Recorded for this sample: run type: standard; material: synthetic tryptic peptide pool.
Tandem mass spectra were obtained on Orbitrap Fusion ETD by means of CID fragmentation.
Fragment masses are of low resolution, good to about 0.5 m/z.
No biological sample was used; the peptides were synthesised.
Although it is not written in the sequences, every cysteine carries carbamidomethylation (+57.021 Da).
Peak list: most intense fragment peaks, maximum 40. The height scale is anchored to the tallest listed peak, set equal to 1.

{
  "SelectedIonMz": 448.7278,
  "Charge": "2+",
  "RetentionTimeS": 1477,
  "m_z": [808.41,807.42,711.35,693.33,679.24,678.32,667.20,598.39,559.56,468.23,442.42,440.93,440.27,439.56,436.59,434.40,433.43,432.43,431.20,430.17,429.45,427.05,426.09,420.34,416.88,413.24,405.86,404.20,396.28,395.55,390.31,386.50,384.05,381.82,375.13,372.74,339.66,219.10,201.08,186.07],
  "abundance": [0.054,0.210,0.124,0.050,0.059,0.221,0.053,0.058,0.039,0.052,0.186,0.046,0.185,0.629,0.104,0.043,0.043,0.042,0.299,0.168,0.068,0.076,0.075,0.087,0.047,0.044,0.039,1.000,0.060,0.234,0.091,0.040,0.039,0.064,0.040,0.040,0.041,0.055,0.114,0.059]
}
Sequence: NAIHELEA (0.99)
Elemental formula: C38H61N11O14
Theoretical neutral mass: 895.4399 Da
Precursor error: +1.2 ppm
Cleavages seen: 4 of 7
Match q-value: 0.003
Peptide ends: one end was not made by the enzyme
Order not fixed by the main ion series: N1-A2, H4-L6
Fragment annotation: 404.20 -> b7++; 439.56 -> precursor-H2O++; 678.32 -> b6; 807.42 -> b7; 711.35 -> y6; 201.08 -> y2-H2O; 186.07 -> b2; 679.24 -> b6 iso1; 598.39 -> y5; 219.10 -> y2; 808.41 -> b7 iso1; 693.33 -> y6-H2O